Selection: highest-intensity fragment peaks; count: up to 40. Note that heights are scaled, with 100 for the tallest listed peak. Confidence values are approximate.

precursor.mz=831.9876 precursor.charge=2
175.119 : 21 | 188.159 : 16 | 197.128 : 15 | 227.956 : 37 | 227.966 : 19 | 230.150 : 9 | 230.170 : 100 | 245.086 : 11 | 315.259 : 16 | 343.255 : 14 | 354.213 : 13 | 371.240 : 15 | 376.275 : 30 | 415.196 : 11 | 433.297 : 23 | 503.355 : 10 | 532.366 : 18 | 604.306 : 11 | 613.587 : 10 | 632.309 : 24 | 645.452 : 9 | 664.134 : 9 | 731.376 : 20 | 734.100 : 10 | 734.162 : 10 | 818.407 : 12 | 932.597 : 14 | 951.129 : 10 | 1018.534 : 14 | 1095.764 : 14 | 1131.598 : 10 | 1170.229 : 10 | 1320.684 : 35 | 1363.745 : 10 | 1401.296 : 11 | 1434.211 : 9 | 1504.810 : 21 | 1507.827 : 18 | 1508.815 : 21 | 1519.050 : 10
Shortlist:
1. [TMT6plex]-DGETVSVTLVGK[TMT6plex]	0.99
Mods: a TMT 6/10/11-plex tag on the N-terminus and a TMT 6/10/11-plex tag on K12 | Monoisotopic mass: 1661.9605 Da | Error: +0.1 ppm | Backbone bonds with an ion: 7 of 11 | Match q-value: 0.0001 | Precursor neutral mass: 1661.961 Da | Order not fixed by the main ion series: D1-T4, V7-T8
Fragment annotation:
  230.17 tag ion
  376.28 y1+
  632.31 b4+
  433.30 y2+
  731.38 b5+
  532.37 y3+
  932.60 y7+
  1018.53 b8+
  818.41 b6+
  1131.60 b9+
  645.45 y4+

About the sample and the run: The sample was obtained from Drosophila melanogaster. Recorded for this sample: material: embryos; time: 18-24 h after egg laying; extract: anti-HA immunoprecipitation; mixed conditions: BRWD3-HA IP and Oregon-R control IP, 3 replicates each. The digestion used trypsin. MS instrument: Orbitrap Fusion | fragmentation: HCD.